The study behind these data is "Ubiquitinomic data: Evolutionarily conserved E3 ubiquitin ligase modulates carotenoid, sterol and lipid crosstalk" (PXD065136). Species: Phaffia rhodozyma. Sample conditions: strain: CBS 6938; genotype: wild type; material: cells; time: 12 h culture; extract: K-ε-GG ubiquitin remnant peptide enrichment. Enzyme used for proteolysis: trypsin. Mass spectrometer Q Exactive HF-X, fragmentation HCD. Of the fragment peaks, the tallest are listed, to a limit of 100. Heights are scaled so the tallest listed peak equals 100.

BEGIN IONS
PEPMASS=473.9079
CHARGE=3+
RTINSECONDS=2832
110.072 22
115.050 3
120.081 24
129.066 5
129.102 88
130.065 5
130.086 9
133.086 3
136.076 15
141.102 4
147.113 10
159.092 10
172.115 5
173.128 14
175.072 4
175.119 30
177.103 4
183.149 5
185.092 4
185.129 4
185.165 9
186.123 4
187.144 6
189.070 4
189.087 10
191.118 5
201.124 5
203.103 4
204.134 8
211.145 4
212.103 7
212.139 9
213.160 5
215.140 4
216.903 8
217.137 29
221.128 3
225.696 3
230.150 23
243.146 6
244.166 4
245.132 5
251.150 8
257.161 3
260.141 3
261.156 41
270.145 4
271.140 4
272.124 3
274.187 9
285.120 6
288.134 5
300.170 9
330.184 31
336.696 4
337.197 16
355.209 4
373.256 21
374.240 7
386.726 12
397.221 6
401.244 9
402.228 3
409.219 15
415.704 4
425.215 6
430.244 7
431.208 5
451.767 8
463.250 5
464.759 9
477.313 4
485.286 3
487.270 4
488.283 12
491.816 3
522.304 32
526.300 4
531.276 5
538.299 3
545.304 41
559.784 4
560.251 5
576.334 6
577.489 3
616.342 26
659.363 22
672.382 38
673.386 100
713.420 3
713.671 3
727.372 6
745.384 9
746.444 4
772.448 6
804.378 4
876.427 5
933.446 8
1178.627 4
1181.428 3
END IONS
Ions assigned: y1 = 175.119, a2 = 217.137, b2 = 245.132, y2-NH3 = 257.161, y2 = 274.187, y3 = 373.256, b3 = 487.270, y4 = 488.283, y5 = 545.304, y6 = 616.342, y7-H2O = 727.372, y7 = 745.384, b6 = 804.378, y8 = 876.427, y9 = 933.446
Possible peptides: {"MLK[GG]GMEAGDVVR": "confident, 99%"}
Elemental formula: C58H102N18O19S2
Error: +0.6 ppm
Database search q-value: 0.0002
Protein match: Nucleolar protein 56 (A0A0F7SEX7)
Position in protein: 142-153
Taxon: Phaffia rhodozyma
Precursor neutral mass: 1418.702 Da
Probably mixed in: SSLHLFSR/2 at m/z 473.76, with b2 = 175.072, y3 = 409.219, b4 = 425.215, y4 = 522.304, b5 = 538.299, y5 = 659.363, y6 = 772.448